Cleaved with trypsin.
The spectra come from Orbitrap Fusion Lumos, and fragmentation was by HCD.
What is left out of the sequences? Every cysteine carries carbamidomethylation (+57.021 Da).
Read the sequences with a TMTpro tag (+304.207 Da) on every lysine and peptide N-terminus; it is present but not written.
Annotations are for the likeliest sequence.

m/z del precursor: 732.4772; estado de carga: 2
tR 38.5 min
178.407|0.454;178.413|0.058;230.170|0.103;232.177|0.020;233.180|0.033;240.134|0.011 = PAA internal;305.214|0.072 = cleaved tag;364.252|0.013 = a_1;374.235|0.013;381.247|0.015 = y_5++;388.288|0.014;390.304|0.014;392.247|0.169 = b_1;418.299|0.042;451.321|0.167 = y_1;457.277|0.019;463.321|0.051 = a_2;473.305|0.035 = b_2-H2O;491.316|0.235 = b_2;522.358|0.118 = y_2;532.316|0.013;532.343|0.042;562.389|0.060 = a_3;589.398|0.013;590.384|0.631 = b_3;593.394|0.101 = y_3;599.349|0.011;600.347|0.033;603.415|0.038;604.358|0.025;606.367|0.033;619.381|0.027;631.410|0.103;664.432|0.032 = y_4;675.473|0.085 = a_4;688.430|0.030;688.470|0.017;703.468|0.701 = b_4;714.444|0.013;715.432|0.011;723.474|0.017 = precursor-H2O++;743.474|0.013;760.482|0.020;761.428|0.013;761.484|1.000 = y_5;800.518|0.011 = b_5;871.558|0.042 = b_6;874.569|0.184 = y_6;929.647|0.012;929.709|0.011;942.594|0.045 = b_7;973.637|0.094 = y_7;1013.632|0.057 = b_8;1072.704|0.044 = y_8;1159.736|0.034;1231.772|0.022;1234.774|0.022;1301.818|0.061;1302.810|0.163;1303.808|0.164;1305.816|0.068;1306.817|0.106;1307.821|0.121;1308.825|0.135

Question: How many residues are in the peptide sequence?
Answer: Residue count: 9.

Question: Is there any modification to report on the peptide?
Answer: No, there is none to report.

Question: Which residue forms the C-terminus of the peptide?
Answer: It is lysine (K).

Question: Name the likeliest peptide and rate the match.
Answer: SVVIPAAAK
Reliability: 99%

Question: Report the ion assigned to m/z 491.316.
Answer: At m/z 491.316 the ion is b_2, which denotes the first 2 residues (SV), charge 1+.

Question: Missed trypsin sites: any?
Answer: There are none.

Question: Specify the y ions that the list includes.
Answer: y1, y2, y3, y4, y5, y6, y7 and y8.

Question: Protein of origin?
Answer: A-kinase anchor protein 13 (AKAP13, Q12802), residues 586 to 594.